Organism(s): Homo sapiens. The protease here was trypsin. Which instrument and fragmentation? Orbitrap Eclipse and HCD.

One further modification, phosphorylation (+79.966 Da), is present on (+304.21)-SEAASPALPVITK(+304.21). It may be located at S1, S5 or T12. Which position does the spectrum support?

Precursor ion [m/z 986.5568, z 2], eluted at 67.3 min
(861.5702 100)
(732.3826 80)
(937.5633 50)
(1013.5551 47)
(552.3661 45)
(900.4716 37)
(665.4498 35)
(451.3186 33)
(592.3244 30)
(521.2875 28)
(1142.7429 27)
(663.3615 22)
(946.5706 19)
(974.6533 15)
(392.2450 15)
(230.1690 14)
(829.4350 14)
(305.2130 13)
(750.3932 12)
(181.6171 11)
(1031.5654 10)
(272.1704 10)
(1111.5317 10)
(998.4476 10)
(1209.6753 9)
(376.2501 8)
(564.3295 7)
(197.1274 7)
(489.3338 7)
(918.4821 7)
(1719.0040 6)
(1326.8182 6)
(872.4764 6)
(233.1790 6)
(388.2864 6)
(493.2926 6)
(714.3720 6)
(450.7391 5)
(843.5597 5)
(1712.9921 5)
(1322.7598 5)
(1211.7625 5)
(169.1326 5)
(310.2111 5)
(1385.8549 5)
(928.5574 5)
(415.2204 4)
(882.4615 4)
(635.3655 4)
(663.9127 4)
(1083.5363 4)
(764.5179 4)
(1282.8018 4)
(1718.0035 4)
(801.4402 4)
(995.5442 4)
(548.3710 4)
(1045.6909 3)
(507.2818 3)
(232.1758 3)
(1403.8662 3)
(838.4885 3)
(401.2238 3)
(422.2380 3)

Supporting ion data: b2 at 521.2875, b3 at 592.3244 and b4 at 663.3615. Fit: S5, not S1. y2 at 552.3661, y3 at 665.4498 and y5 at 861.5702 can be explained by S5 but not by T12. S5 carries the modification: (+304.21)-SEAAS(+79.97)PALPVITK(+304.21).

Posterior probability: 0.99
Peak annotations:
y5	861.5702
b5-H3PO4	732.3826
prec-H3PO4^2+	937.5633
b8-H3PO4	1013.5551
y2	552.3661
b7-H3PO4	900.4716
y3	665.4498
y1	451.3186
b3	592.3244
b2	521.2875
y8	1142.7429
b4	663.3615
y6	974.6533
b1	392.2450
b6-H3PO4	829.4350
tag ion	305.2130
b8	1111.5317
b7	998.4476
b10-H3PO4	1209.6753
a3	564.3295
internal PV	197.1274
a2	493.2926
y5-H2O	843.5597
b11-H3PO4	1322.7598
y9-H3PO4	1211.7625
internal PV-CO	169.1326
internal LPV	310.2111
a4	635.3655
a8	1083.5363
y4	764.5179
y10-H3PO4	1282.8018
y7	1045.6909